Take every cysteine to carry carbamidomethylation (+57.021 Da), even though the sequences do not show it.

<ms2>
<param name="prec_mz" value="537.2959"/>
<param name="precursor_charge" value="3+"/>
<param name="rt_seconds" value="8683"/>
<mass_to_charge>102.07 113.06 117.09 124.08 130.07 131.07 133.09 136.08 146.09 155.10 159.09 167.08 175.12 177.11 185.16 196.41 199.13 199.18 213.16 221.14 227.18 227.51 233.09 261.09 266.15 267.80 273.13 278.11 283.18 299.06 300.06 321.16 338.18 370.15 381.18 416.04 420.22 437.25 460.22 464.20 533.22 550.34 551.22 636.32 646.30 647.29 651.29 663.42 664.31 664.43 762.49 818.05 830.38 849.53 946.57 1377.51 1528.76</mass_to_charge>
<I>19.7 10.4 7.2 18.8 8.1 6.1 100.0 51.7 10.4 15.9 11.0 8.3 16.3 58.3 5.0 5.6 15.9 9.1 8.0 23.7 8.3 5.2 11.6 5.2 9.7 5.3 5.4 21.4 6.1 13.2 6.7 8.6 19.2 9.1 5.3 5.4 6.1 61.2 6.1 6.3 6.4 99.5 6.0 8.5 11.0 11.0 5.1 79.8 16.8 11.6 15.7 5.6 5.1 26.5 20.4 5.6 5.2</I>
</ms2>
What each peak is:
175.12: y1 +R
338.18: y2 +Y
437.25: y3 +V
550.34: y4 +L
663.42: y5 +L
762.49: y6 +V
849.53: y7 +S
946.57: y8 +P
278.11: b2 +YN
464.20: b3 +W
551.22: b4 +S
664.31: b5 +L
321.16: y2-NH3
420.22: y3-NH3
261.09: b2-NH3
533.22: b4-H2O
646.30: b5-H2O
647.29: b5-NH3
830.38: b7-H2O
185.16: internal-VL-CO
199.18: internal-LL-CO
213.16: internal-VL
227.18: internal-LL
136.08: Imm-Y
159.09: Imm-W
First choice: YNWSLPSVLLVYR
Match probability: 99%
Mods: none; Backbone bonds with an ion: 11 of 12; Neutral mass: 1608.866 Da; Residues the ladder does not order: Y1-N2

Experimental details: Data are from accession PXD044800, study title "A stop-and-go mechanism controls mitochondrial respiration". The biological source of the sample is Saccharomyces cerevisiae. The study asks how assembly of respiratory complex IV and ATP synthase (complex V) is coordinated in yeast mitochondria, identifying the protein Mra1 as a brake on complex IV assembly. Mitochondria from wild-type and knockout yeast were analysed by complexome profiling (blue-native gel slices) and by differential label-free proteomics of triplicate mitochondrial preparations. Conditions of this sample: material: mitochondria. Enzymatic digestion was performed using trypsin. Acquired on Orbitrap Exploris 480.